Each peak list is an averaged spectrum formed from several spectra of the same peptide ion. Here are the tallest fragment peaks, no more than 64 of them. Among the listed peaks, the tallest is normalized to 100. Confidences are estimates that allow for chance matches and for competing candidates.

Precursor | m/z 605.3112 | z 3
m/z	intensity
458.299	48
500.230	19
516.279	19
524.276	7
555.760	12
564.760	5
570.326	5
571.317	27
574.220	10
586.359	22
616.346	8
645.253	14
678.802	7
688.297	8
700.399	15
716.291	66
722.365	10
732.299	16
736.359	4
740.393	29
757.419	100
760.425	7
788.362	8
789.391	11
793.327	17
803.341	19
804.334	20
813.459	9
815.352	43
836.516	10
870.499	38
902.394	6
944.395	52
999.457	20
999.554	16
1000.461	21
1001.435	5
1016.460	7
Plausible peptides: {"ASYHDAAVELGNQLVAR": "99%"}
Modified residues: none
Theoretical neutral mass: 1812.9119 Da
Explained intensity: 62%
Bonds covered: 9 of 16
Labelled peaks:
ion	m/z
y7	757.419
b7	716.291
b9	944.395
y4	458.299
b8	815.352
y8	870.499
y7-NH3	740.393
y5	586.359
y9	999.554
y6	700.399
b6	645.253
b5	574.220
a7	688.297
b13(2+)	678.802

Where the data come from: The sample comes from Zea mays. Spectra were acquired by CID fragmentation.